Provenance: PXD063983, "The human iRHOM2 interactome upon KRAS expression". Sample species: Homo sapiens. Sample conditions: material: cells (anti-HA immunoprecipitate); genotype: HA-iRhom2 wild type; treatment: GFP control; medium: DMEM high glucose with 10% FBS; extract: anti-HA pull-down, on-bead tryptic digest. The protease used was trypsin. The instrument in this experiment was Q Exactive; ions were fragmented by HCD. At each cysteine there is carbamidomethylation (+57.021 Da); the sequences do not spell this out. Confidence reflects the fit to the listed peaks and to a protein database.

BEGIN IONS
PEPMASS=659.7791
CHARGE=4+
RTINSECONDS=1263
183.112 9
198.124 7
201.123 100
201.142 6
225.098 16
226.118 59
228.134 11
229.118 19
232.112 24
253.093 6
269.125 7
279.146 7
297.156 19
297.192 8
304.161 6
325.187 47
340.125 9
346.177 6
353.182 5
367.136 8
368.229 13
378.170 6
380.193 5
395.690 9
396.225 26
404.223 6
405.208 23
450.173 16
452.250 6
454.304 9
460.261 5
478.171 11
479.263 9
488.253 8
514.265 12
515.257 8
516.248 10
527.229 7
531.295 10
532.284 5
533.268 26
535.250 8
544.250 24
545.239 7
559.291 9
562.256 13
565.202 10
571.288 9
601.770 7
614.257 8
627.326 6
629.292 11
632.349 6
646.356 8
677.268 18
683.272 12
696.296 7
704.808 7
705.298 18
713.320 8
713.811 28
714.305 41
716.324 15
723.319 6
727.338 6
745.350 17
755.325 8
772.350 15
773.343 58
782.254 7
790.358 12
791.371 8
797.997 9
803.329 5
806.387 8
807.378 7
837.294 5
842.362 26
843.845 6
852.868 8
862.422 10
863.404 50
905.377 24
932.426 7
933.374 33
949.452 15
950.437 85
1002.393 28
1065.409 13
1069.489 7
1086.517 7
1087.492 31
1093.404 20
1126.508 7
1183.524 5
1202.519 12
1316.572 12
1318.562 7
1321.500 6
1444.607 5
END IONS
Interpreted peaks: 304.161 is y2 +Q[+0.9840]R, 405.208 is y3 +T, 533.268 is y4 +Q, 646.356 is y5 +I, 806.387 is y6 +C, 863.404 is y7 +G, 950.437 is y8 +S, 1087.492 is y9 +H, 544.250 is y9^2, 1202.519 is y10 +D, 601.770 is y10^2, 1316.572 is y11 +N, 1444.607 is y12 +Q, 772.350 is y13^2 +V, 803.329 is y20^3, 229.118 is b2 +DL, 514.265 is b4 +ER, 629.292 is b5 +D, 716.324 is b6 +S, 773.343 is b7 +G, 933.374 is b8 +C, 1093.404 is b9 +C, 843.845 is b14^2, 515.257 is y4-H2O, 516.248 is y4-NH3, 932.426 is y8-H2O, 1069.489 is y9-H2O, 535.250 is y9-H2O^2, 713.811 is y12-H2O^2, 714.305 is y12-NH3^2, 755.325 is b7-H2O, 378.170 is b7-H2O^2, 201.123 is a2, 745.350 is a7, 905.377 is a8, 1065.409 is a9, 225.098 is int(HS), 228.134 is int(VQ), 253.093 is int(DH), 340.125 is int(DHS), 367.136 is int(NDH)
Rank 1: DLERDSGCCVQNDHSGCIQTQ[+0.9840]R
Conf.: 0.95
Other contenders: none in contention
Mods: deamidation on Q21
Monoisotopic mass: 2635.0809 Da
Error: +2.4 ppm
Bond coverage: 18 of 21
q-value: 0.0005
Protein match: Inactive rhomboid protein 2 (RHBDF2, Q6PJF5)
Taxon: Homo sapiens
Precursor neutral mass: 2635.087 Da
Order not shown by the fragments: D1-L2, E3-R4, Q21-R22